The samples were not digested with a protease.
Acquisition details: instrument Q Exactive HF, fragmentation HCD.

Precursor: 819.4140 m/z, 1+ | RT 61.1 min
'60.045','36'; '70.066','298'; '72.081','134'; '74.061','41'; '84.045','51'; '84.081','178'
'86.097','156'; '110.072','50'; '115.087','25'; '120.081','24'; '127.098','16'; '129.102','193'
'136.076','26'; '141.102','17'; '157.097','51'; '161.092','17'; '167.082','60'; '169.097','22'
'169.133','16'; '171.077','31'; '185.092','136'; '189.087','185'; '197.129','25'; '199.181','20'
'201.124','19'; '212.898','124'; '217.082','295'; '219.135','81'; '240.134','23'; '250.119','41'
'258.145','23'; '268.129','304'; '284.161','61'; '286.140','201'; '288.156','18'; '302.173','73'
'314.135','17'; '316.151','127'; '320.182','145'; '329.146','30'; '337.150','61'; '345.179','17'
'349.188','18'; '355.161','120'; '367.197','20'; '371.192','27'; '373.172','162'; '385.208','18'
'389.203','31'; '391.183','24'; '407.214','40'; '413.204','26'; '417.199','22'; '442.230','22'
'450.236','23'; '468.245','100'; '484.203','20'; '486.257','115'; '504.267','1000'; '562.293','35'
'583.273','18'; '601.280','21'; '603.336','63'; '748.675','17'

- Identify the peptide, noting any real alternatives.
  1) SEVPSTSL, 99%

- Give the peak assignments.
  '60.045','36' a1; '70.066','298' imm. P; '72.081','134' imm. V; '74.061','41' imm. T; '84.045','51' imm. E-H2O; '84.081','178' ?
'86.097','156' imm. L/I; '110.072','50' ?; '115.087','25' ?; '120.081','24' ?; '127.098','16' ?; '129.102','193' ?
'136.076','26' ?; '141.102','17' ?; '157.097','51' internal PS-CO; '161.092','17' ?; '167.082','60' internal PS-H2O; '169.097','22' ?
'169.133','16' internal VP-CO; '171.077','31' ?; '185.092','136' internal PS; '189.087','185' a2; '197.129','25' internal VP; '199.181','20' ?
'201.124','19' y2-H2O; '212.898','124' ?; '217.082','295' b2; '219.135','81' y2; '240.134','23' ?; '250.119','41' ?
'258.145','23' ?; '268.129','304' internal PST-H2O; '284.161','61' internal VPS; '286.140','201' internal PST; '288.156','18' a3; '302.173','73' y3-H2O
'314.135','17' ?; '316.151','127' b3; '320.182','145' y3; '329.146','30' ?; '337.150','61' ?; '345.179','17' ?
'349.188','18' ?; '355.161','120' ?; '367.197','20' ?; '371.192','27' ?; '373.172','162' internal PSTS; '385.208','18' a4
'389.203','31' y4-H2O; '391.183','24' ?; '407.214','40' y4; '413.204','26' b4; '417.199','22' ?; '442.230','22' ?
'450.236','23' ?; '468.245','100' ?; '484.203','20' ?; '486.257','115' y5-H2O; '504.267','1000' y5; '562.293','35' ?
'583.273','18' b6-H2O; '601.280','21' b6; '603.336','63' y6; '748.675','17' ?

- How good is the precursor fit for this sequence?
  The m/z should be 819.4094 in theory, so the error is +5.6 ppm.

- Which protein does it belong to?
  Melanoma-associated antigen E1 (MAGEE1, Q9HCI5), residues 157 to 164.